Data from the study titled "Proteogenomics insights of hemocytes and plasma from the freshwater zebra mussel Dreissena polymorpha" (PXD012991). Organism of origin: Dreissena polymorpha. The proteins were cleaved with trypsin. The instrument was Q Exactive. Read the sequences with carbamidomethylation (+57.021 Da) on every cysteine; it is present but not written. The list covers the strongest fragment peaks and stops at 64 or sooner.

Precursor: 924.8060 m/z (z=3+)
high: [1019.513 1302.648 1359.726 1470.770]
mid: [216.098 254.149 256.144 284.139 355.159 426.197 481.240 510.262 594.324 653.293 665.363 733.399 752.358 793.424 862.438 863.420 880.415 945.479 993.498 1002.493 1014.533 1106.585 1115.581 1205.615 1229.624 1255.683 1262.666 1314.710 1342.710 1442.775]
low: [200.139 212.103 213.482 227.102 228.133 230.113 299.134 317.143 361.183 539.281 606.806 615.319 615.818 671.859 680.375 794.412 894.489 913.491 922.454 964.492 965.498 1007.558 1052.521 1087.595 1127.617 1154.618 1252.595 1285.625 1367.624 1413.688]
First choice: SQTFIRPDGLNLQPWPEQAINGYK (99%)
Mods: none | Molecular formula: C126H190N34O37 | Calculated monoisotopic mass: 2771.4031 Da | Cleavages seen: 15 of 23 | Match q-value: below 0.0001 | Protein match: Amine oxidase domain-containing protein (DPMN_036976, A0A9D4MCL2) | Residues: 260-283 | Protein's organism: Dreissena polymorpha
Peak identities:
- y9, 1019.513
- y11, 1302.648
- b13, 1470.770
- b11, 1229.624
- internal PW, 284.139
- internal PW-28, 256.144
- b12, 1342.710
- a13, 1442.775
- b2, 216.098
- b8, 945.479
- a12, 1314.710
- b10, 1115.581
- b9, 1002.493
- y4, 481.240
- b6, 733.399
- internal PEQA, 426.197
- y6, 665.363
- y7, 793.424
- internal PEQ, 355.159
- y9^2, 510.262
- y5, 594.324
- b3-18, 299.134
- a10, 1087.595
- internal LN-28, 200.139
- internal LN, 228.133
- y11-17, 1285.625
- y12-17, 1413.688
- internal PEQAI, 539.281
- internal QT-18, 212.103
- b3, 317.143
- b12^2, 671.859
- y8, 922.454
- internal PE, 227.102
- b11-17^2, 606.806
- b11^2 M+1, 615.818
- internal QT, 230.113
- b11^2, 615.319